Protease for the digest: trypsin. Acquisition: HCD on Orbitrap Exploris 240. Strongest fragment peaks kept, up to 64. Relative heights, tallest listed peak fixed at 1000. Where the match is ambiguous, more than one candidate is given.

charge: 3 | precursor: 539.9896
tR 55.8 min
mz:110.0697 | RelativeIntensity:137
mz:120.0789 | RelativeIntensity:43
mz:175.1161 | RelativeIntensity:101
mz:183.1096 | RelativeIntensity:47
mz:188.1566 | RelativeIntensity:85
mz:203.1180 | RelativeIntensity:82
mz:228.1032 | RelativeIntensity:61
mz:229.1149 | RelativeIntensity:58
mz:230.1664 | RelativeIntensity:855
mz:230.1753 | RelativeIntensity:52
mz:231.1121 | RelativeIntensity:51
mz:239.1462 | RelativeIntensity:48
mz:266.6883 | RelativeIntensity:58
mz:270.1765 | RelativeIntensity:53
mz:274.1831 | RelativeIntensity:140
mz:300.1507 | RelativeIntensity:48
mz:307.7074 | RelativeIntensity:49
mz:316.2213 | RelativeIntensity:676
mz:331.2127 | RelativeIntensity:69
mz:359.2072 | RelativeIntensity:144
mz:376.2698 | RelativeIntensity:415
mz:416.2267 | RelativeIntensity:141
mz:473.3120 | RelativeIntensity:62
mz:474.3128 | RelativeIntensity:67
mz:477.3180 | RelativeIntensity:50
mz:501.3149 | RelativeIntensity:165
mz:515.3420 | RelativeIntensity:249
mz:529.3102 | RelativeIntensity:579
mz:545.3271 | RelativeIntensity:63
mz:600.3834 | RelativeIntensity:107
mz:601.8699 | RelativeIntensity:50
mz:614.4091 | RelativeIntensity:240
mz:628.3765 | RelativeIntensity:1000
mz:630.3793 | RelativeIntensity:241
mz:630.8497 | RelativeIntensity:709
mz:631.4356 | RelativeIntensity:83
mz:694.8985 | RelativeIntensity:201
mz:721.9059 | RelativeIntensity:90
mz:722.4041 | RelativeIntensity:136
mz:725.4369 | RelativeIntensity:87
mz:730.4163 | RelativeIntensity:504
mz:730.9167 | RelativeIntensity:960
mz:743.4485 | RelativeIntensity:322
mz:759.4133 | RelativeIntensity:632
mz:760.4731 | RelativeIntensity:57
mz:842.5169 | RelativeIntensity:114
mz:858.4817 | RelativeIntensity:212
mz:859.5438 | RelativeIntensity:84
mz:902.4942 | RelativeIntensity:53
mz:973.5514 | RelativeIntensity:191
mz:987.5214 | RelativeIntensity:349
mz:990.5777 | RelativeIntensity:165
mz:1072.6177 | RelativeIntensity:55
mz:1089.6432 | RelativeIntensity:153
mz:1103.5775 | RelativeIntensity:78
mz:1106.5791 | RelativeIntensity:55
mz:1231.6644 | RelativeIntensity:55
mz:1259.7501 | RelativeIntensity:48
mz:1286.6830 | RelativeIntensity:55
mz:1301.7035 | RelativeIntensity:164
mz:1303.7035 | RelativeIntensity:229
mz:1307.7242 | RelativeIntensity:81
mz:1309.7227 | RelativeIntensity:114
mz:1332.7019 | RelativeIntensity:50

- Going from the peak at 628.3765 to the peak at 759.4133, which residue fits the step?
  Measured gap 131.0368 versus residue mass 131.0405: a match to methionine (M).

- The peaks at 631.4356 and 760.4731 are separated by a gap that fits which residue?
  Difference 129.0375, in line with glutamate (E) (residue mass 129.0426).

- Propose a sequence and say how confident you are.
  [+229.1629]-EGLVMVEVRK[+229.1629] (high)

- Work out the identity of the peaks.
  203.1180 int(VM-28)
229.1149 int(VE)
230.1664 tag ion
231.1121 int(VM)
266.6883 y2^2+
270.1765 int(GLV)
307.7074 y3-17^2+
316.2213 y3^2+
331.2127 a1
359.2072 b1
376.2698 y1
416.2267 b2
501.3149 a3
515.3420 y2-17
529.3102 b3
545.3271 y7^2+
600.3834 a4
601.8699 y8^2+
614.4091 y3-17
628.3765 b4
630.3793 y9^2+
631.4356 y3
743.4485 y4-17
759.4133 b5
760.4731 y4
842.5169 y5-17
858.4817 b6
859.5438 y5
973.5514 y6-17
987.5214 b7
990.5777 y6
1072.6177 y7-17
1089.6432 y7
1259.7501 y9

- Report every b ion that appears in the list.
  b1, b2, b3, b4, b5, b6 and b7.